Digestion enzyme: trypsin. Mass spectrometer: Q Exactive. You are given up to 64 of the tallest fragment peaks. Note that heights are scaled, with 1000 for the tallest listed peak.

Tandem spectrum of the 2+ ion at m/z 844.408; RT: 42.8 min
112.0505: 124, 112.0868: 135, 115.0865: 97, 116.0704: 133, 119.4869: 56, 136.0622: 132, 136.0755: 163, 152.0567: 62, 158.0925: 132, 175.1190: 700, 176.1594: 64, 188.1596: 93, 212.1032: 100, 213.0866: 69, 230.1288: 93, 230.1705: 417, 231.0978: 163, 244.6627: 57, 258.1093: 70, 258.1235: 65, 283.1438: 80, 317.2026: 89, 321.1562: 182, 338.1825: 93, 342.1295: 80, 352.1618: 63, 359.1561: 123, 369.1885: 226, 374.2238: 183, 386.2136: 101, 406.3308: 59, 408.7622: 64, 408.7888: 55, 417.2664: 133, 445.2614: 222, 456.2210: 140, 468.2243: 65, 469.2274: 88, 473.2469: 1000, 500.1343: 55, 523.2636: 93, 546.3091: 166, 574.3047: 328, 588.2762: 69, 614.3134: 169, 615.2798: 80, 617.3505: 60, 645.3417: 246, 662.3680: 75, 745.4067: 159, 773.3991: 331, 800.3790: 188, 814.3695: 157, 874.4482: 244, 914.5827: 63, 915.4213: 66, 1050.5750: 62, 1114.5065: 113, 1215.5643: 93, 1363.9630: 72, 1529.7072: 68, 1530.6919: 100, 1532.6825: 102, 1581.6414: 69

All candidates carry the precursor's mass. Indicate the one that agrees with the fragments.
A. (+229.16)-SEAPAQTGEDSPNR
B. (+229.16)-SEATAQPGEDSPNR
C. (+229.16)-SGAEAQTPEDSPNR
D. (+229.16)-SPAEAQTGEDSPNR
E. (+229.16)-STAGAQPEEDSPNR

(+229.16)-SGAEAQTPEDSPNR, candidate C. Count the b and y ions that match: 6 for A, 6 for B, 15 for C, 6 for D and 9 for E.

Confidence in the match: firm, 99%
Fragment matches: 112.0868 -> Imm-R-NH3, 158.0925 -> y1-NH3, 175.1190 -> y1, 212.1032 -> internal PN, 230.1705 -> intact tag, 258.1093 -> internal GAE, 317.2026 -> b1, 342.1295 -> internal PED, 369.1885 -> y3-NH3, 374.2238 -> b2, 386.2136 -> y3, 417.2664 -> a3, 445.2614 -> b3, 456.2210 -> y4-NH3, 473.2469 -> y4, 546.3091 -> a4, 574.3047 -> b4, 588.2762 -> y5, 617.3505 -> a5, 645.3417 -> b5, 745.4067 -> a6, 773.3991 -> b6, 814.3695 -> y7, 874.4482 -> b7, 915.4213 -> y8, 1114.5065 -> y10, 1215.5643 -> b10